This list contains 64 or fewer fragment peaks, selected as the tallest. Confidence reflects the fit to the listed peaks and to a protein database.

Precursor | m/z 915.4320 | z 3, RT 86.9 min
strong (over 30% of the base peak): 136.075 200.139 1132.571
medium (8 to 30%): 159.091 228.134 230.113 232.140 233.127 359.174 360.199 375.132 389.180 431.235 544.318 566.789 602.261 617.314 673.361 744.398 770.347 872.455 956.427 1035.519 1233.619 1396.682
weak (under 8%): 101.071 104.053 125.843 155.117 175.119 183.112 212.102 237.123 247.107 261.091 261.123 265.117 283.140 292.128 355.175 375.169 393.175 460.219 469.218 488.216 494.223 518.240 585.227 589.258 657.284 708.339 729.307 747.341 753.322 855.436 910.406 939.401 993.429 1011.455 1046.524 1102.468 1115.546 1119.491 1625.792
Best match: NIMENPAWYTQYTPYQAEIAQGR (99%)
Monoisotopic mass: 2743.2701 Da; Precursor mass error: +1.5 ppm; Matched intensity: 93%; Bond coverage: 19 of 22; Source protein: Glycine cleavage system P protein (AXG93_1062s1130, A0A176W5Y8); Protein positions: 172-194; Precursor neutral mass: 2743.274 Da
Peak identities:
101.071 imm(Q)
104.053 imm(M)
136.075 imm(Y)
159.091 imm(W)
175.119 y1
200.139 a2
212.102 int NP
228.134 b2
230.113 int TQ
232.140 y2
233.127 int PY-CO
237.123 int YT-CO
247.107 int YT-H2O
261.091 int ME
261.123 int PY
265.117 int YT
283.140 int NPA
292.128 int QY
355.175 int PAW
359.174 b3
360.199 y3
375.132 int MEN
389.180 int PYQ
393.175 int YTQ
431.235 y4
460.219 a4
469.218 int NPAW
488.216 b4
494.223 int TQYT
518.240 int PAWY
544.318 y5
566.789 y10^2
585.227 b5-NH3
589.258 int PYQAE
602.261 b5
617.314 y11^2
673.361 y6
744.398 y7
747.341 int PAWYTQ
753.322 b7-NH3
770.347 b7
855.436 y8-NH3
872.455 y8
939.401 b8-NH3
956.427 b8
1035.519 y9
1102.468 b9-NH3
1115.546 y10-NH3
1119.491 b9
1132.571 y10
1233.619 y11
1396.682 y12
1625.792 y14

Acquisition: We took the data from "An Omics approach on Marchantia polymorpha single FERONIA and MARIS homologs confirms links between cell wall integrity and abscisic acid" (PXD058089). The origin of the sample is Marchantia polymorpha. Conditions of this sample: run type: fraction series; material: thallus with rhizoids; pooled conditions: Tak-1, Tak-2, Mpfer-1, Mpmri-1; extract: strong cation exchange fractionation; fraction: SCX fraction 8. Digestion protease: trypsin. MS instrument: Q Exactive Plus | fragmentation: HCD.